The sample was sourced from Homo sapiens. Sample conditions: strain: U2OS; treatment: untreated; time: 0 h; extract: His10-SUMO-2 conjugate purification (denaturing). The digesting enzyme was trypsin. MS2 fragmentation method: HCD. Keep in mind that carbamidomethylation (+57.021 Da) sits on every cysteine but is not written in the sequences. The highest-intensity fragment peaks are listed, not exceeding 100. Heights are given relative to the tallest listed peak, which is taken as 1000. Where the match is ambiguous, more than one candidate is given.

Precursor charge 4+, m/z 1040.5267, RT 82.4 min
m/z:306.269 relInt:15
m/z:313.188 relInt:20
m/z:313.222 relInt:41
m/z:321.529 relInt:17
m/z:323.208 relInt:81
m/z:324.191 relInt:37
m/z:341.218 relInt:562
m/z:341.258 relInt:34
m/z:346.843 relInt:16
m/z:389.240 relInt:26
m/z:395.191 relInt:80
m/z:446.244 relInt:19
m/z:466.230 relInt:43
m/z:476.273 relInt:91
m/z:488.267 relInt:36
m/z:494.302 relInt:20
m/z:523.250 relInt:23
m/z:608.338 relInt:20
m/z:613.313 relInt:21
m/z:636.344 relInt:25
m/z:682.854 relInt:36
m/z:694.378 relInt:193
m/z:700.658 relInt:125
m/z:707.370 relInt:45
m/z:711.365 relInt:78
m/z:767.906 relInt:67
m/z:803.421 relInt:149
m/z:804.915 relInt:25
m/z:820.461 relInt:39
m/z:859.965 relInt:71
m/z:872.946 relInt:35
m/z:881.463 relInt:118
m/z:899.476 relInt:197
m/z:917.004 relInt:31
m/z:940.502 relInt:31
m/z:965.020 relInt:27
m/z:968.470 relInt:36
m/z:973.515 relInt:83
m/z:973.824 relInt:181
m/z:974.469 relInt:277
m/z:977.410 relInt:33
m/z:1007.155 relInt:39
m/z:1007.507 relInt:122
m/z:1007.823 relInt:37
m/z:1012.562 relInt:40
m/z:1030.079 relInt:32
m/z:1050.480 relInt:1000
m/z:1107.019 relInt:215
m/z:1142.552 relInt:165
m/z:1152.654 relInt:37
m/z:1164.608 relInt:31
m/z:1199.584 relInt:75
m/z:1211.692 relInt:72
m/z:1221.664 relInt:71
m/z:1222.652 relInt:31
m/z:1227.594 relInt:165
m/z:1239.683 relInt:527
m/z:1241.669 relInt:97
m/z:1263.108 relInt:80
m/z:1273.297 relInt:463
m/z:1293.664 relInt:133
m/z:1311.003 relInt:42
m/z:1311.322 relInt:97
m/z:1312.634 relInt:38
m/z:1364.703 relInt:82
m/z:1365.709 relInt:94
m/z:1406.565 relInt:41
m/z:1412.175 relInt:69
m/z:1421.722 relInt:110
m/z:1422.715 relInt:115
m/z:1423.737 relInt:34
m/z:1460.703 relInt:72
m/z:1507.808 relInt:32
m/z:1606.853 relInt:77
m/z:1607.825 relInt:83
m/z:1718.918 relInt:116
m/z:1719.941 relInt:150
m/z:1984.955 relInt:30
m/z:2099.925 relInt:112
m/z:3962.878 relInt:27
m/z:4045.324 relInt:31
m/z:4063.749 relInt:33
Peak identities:
m/z 389.240: y3
m/z 476.273: y4
m/z 694.378: y6
m/z 2099.925: y18
m/z 1050.480: y18^2
m/z 700.658: y18^3
m/z 1107.019: y19^2
m/z 1142.552: y20^2
m/z 1227.594: y22^2
m/z 1263.108: y23^2
m/z 973.824: y27^3
m/z 1273.297: y35^3
m/z 1311.003: y36^3
m/z 341.218: b3
m/z 1152.654: b10
m/z 1239.683: b11
m/z 881.463: b17^2
m/z 973.515: b19^2
m/z 1030.079: b20^2
m/z 323.208: b3-H2O
m/z 324.191: b3-NH3
m/z 1221.664: b11-H2O
m/z 1222.652: b11-NH3
m/z 872.946: b17-NH3^2
m/z 965.020: b19-NH3^2
m/z 313.222: a3
m/z 1211.692: a11
m/z 313.188: int AGLA
m/z 395.191: int PPAE
m/z 466.230: int PPAEA
m/z 523.250: int PPAEAG
Rank 1: NLLPAYRPNLSPPAEAGLALPPTGYRCLECGDAFSLEK at M+1 (very likely)
Calculated mass: 4157.0714 Da | Explained intensity: 60% | Protein: Zinc finger protein 687 (ZNF687, Q8N1G0) | Protein positions: 509-546